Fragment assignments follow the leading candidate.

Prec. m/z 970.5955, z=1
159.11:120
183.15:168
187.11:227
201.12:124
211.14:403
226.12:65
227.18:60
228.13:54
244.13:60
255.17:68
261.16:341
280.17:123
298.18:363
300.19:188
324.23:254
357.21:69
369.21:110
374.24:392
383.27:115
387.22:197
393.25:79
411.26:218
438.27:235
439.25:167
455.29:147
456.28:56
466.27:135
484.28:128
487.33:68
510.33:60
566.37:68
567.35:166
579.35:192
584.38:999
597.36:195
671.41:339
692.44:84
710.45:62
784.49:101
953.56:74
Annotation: y2 +NK (261.16), y3 +L (374.24), y4 +L (487.33), y5 +P (584.38), y6 +S (671.41), y7 +L (784.49), b2 +SV (187.11), b3 +L (300.19), b4 +S (387.22), b5 +P (484.28), b6 +L (597.36), b7 +L (710.45), y5-NH3 (567.35), b4-H2O (369.21), b5-H2O (466.27), b6-H2O (579.35), b7-H2O (692.44), a2 (159.11), a5 (456.28), precursor-NH3 (953.56), int PL-CO (183.15), int LS (201.12), int PL (211.14), int LL (227.18), int LN (228.13), int LSP-H2O (280.17), int LSP (298.18), int PLL (324.23), int LSPL (411.26), int PLLN (438.27)
Candidate sequences:
1. SVLSPLLNK | 0.99
Mods: none
Elemental formula: C44H79N11O13
Mass error: +2.4 ppm
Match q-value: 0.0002
Protein match: Epidermal growth factor receptor kinase substrate 8 (EPS8, Q12929)
Protein's organism: Homo sapiens
Precursor neutral mass: 969.588 Da
Residues whose order the peaks leave open: S1-V2, N8-K9

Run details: The sample was taken from Homo sapiens. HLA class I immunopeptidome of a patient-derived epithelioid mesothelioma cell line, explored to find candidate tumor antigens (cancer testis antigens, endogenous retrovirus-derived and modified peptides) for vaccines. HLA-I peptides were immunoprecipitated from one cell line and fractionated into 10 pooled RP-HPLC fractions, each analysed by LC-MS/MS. Cryomilled cells lysed in IGEPAL buffer; HLA-I complexes captured with W6/32 antibody, eluted with 10% acetic acid, RP-HPLC fractionated into 48 fractions concatenated to 10; nanoLC C18 Orbitrap Fusion DDA, HCD, no enzyme. The peptides were analyzed without enzymatic digestion. Run on Orbitrap Fusion.